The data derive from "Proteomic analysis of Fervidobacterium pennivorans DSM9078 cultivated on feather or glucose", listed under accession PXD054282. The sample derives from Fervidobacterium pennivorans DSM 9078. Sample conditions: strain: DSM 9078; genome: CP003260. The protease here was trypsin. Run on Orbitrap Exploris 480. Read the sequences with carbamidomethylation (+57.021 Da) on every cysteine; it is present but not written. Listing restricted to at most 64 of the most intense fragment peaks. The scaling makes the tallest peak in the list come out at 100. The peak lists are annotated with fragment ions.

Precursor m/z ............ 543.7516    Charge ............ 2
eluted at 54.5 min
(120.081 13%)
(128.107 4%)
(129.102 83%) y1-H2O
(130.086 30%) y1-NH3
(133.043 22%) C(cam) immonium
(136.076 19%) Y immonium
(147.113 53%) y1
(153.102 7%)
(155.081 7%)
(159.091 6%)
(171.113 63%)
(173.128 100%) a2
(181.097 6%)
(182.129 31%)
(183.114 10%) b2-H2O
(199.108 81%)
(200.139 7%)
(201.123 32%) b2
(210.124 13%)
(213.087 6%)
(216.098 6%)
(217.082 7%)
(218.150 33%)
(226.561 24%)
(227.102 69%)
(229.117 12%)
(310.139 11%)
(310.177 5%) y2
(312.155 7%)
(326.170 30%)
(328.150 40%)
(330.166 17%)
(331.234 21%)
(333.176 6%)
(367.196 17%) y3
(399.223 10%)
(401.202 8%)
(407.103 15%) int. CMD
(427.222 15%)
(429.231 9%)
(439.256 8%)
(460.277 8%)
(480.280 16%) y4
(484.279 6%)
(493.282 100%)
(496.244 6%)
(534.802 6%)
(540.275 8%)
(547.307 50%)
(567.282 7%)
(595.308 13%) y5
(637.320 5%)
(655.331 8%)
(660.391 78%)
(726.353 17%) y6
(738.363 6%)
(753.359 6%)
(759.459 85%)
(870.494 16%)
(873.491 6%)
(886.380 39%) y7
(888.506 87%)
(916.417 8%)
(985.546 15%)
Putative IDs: {"SLCMDIGYK": "secure, 99%"}
Molecular formula: C46H75N11O15S2
Error: +0.1 ppm
Share of listed intensity explained: 30%
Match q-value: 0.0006
Species: Fervidobacterium pennivorans
Order not shown by the fragments: S1-L2